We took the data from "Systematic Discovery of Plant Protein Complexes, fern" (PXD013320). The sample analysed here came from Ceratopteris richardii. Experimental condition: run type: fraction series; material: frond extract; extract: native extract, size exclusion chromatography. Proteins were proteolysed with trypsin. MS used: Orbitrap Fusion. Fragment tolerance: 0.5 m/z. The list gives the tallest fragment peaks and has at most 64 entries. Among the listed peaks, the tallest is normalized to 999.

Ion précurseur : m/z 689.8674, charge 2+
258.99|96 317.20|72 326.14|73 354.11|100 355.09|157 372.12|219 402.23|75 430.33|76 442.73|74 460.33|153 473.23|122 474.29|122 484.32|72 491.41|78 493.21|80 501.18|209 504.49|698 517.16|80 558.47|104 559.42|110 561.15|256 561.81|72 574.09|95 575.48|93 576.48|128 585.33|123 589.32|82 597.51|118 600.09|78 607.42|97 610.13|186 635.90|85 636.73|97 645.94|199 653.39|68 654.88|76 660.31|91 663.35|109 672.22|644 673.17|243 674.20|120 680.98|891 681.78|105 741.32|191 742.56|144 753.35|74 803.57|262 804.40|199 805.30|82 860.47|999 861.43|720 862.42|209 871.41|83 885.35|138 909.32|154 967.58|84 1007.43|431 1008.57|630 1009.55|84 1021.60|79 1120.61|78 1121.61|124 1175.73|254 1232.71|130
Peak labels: 860.47 [y8], 680.98 [prec-H2O++], 504.49 [y9++], 1007.43 [y9], 803.57 [y7], 561.15 [y10++], 372.12 [b3], 501.18 [b4-H2O], 460.33 [y4], 1232.71 [b11], 576.48 [b5], 354.11 [b3-H2O], 607.42 [y5], 258.99 [b2], 589.32 [y5-H2O], 1120.61 [y10], 491.41 [a4], 402.23 [y7++]
What it could be:
1. EEIFGPVM[Oxidation]SLLK [99%]
Theoretical neutral mass: 1377.7214 Da; Share of listed intensity explained: 42%; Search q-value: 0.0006; Protein: Aldehyde dehydrogenase domain-containing protein (KP509_24G037400, A0A8T2RTV5); Position in protein: 401-412; Protein's organism: Ceratopteris richardii